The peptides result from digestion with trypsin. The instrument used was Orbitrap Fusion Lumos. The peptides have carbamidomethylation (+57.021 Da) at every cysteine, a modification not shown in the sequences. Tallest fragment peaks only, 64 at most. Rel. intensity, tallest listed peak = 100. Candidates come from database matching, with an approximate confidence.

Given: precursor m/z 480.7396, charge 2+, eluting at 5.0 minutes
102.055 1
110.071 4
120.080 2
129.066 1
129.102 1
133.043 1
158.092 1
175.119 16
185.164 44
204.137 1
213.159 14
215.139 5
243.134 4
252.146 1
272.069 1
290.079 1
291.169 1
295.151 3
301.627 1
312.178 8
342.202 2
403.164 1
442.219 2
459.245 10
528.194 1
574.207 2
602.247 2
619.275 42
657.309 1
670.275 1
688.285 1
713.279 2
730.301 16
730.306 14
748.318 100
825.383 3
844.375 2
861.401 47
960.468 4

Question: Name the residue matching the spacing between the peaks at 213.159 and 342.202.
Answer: With a residue mass of 129.043, glutamate (E) matches the gap of 129.043.

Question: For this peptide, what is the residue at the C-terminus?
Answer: R, arginine.

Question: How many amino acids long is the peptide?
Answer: It contains 7 residues.

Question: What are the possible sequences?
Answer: VLECFHR
P(correct): 99%

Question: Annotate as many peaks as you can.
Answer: y5 748.318 | y6 861.401 | a2 185.164 | y4 619.275 | y1 175.119 | b2 213.159 | y5-H2O 730.306 | y3 459.245 | y2 312.178 | LE-CO internal 215.139 | Imm-H 110.071 | prec 960.468 | LE internal 243.134 | y2-NH3 295.151 | y4-NH3 602.247 | y6-NH3 844.375 | Imm-F 120.080 | ECFH internal 574.207 | y3-NH3 442.219 | b3 342.202 | EC-H2O internal 272.069 | Imm-E 102.055 | LEC internal 403.164 | EC internal 290.079 | Imm-C(cam) 133.043 | y4-NH3++ 301.627 | y1-NH3 158.092